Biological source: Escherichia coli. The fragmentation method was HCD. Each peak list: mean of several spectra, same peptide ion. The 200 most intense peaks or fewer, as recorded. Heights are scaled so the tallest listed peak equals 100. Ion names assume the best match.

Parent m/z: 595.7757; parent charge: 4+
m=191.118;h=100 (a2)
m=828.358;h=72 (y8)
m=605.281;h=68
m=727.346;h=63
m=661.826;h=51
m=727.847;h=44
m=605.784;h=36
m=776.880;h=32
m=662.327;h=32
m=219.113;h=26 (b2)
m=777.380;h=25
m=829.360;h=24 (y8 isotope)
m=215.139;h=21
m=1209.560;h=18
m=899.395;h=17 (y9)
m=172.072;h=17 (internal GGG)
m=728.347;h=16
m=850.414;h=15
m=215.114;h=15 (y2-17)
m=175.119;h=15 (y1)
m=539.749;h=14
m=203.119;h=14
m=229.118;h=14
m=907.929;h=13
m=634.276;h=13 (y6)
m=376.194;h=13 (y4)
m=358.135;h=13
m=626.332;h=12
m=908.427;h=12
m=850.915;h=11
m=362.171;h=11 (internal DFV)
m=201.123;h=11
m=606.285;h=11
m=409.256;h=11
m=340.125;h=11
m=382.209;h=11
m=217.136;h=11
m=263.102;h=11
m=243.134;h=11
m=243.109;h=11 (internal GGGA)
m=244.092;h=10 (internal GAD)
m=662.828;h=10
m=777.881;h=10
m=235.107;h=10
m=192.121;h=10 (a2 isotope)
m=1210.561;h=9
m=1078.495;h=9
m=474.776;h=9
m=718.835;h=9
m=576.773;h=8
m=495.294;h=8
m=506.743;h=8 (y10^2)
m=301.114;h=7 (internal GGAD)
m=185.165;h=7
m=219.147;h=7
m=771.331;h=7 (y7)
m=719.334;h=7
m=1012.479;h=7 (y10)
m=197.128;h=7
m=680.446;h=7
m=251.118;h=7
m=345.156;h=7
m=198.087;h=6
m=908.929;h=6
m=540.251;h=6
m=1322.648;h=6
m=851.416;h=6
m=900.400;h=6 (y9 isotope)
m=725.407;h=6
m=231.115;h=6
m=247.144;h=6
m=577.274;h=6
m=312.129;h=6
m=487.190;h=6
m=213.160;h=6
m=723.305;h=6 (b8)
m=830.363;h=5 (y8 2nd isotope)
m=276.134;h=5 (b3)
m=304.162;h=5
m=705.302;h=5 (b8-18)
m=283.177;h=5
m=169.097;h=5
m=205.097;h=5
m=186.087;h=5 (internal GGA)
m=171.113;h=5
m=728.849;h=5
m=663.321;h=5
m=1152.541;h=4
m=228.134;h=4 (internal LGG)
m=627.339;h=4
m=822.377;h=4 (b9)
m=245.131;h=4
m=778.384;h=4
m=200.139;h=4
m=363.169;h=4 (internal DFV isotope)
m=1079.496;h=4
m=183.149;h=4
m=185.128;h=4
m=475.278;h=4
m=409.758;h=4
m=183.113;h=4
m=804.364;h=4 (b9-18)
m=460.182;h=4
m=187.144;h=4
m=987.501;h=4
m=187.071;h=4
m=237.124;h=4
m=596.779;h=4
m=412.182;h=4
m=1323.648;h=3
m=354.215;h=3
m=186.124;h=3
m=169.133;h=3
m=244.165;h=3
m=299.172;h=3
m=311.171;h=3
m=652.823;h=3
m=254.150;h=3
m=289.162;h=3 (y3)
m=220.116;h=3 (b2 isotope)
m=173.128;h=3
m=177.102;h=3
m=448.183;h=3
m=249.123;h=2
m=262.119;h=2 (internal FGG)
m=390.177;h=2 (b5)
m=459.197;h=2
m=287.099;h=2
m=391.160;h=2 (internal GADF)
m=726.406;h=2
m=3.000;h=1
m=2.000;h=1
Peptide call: AFGGGADFVM(cam)LGGMLAGHEESGGR (prob. 50%); else AFGGGADFVMLGGM(cam)LAGHEESGGR (prob. 45%)
Organism: Escherichia coli